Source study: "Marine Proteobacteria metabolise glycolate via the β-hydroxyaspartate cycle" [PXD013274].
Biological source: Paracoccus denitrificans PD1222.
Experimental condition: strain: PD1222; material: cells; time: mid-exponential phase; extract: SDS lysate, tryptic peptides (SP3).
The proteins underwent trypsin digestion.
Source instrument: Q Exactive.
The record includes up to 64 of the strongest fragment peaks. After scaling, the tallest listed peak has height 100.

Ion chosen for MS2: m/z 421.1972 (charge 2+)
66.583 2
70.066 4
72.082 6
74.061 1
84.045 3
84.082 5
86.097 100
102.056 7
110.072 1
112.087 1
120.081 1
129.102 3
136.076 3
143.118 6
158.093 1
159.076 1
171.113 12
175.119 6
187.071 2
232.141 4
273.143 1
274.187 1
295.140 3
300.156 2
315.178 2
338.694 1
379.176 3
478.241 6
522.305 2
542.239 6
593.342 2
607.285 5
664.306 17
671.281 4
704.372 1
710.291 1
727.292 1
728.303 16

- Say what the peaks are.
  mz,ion
175.119,y1+ +R
232.141,y2+ +G
379.176,y3+ +M[Oxidation]
542.239,y4+ +Y
671.281,y5+ +E
728.303,y6+ +G
171.113,b2+ +LG
300.156,b3+ +E
158.093,y1-NH3+
315.178,y3-CH4SO+
478.241,y4-CH4SO+
607.285,y5-CH4SO+
664.306,y6-CH4SO+
710.291,y6-H2O+
143.118,a2+
159.076,int(GE-CO)
187.071,int(GE)
84.045,immonium E-H2O
86.097,immonium L/I
102.056,immonium E
112.087,immonium R-NH3
136.076,immonium Y

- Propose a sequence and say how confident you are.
  LGEYM[Oxidation]GR
How sure: 0.99
Could also be: none

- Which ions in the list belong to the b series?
  b2 and b3.